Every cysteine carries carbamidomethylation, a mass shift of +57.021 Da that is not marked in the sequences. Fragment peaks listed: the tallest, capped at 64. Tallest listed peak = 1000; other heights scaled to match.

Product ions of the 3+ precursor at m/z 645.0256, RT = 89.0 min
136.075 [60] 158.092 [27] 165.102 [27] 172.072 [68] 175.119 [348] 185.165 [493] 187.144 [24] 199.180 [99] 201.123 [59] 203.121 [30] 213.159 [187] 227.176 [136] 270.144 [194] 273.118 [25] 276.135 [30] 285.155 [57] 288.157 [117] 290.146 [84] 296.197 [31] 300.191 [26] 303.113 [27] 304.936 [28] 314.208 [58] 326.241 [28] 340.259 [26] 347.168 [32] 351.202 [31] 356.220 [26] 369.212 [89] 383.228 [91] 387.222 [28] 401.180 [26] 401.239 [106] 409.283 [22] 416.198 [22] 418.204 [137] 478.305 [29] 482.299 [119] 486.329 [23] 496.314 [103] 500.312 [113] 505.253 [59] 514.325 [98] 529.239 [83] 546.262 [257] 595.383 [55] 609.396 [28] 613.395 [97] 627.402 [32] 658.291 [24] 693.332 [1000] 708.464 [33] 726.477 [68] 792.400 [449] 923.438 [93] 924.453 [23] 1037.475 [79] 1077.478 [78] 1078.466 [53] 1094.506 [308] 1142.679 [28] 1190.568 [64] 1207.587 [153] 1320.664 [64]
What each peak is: 175.119 -> y1, 290.146 -> y2, 418.204 -> y3, 546.262 -> y4, 693.332 -> y5, 347.168 -> y5(2+), 792.400 -> y6, 923.438 -> y7, 1037.475 -> y8, 1094.506 -> y9, 1207.587 -> y10, 1320.664 -> y11, 213.159 -> b2, 300.191 -> b3, 387.222 -> b4, 500.312 -> b5, 613.395 -> b6, 726.477 -> b7, 158.092 -> y1-NH3, 273.118 -> y2-NH3, 401.180 -> y3-NH3, 529.239 -> y4-NH3, 1077.478 -> y9-NH3, 1190.568 -> y10-NH3, 369.212 -> b4-H2O, 482.299 -> b5-H2O, 595.383 -> b6-H2O, 708.464 -> b7-H2O, 185.165 -> a2, 172.072 -> internal-GN, 199.180 -> internal-IL-CO, 201.123 -> internal-IS, 227.176 -> internal-IL, 270.144 -> internal-ISS-H2O, 276.135 -> internal-FQ, 285.155 -> internal-LGN, 288.157 -> internal-ISS, 296.197 -> internal-SIL-H2O, 303.113 -> internal-GNM, 314.208 -> internal-SIL, 340.259 -> internal-ILL, 401.239 -> internal-ISSI, 416.198 -> internal-LGNM
Best match: VISSILLLGNMVFQQDR
Est. probability: 99%
Modifications: none
Formula: C86H145N23O25S
Precursor mass error: +2.4 ppm
Bonds covered: 15 of 16
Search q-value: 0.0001
Protein's organism: Dreissena polymorpha
Observed mass: 1932.055 Da

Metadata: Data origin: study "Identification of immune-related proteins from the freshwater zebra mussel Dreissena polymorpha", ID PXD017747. Sample origin: Dreissena polymorpha. Digestion protease: trypsin. The mass spectrometer was Q Exactive HF.